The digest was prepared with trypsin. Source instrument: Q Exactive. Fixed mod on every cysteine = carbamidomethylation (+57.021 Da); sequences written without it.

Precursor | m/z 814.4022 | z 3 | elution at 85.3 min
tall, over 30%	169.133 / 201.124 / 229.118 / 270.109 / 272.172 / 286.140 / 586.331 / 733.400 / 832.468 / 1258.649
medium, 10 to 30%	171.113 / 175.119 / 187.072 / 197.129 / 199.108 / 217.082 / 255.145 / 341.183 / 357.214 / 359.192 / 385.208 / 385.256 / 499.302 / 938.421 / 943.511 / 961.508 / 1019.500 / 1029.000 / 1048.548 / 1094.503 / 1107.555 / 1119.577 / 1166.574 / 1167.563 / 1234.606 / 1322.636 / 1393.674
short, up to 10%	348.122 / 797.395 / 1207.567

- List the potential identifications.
  * DLGVVQDHETLDASEVFSNLPR, very high

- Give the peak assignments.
  LG internal = 171.11; y1+ = 175.12; DA internal = 187.07; a2+ = 201.12; SE internal = 217.08; b2+ = 229.12; y2-NH3+ = 255.15; y2+ = 272.17; b3+ = 286.14; a4+ = 357.21; b4+ = 385.21; y3+ = 385.26; y4+ = 499.30; y5+ = 586.33; y6+ = 733.40; y7+ = 832.47; y8+ = 961.51; y18++ = 1029.00; y9+ = 1048.55; b10+ = 1094.50; y10+ = 1119.58; y11+ = 1234.61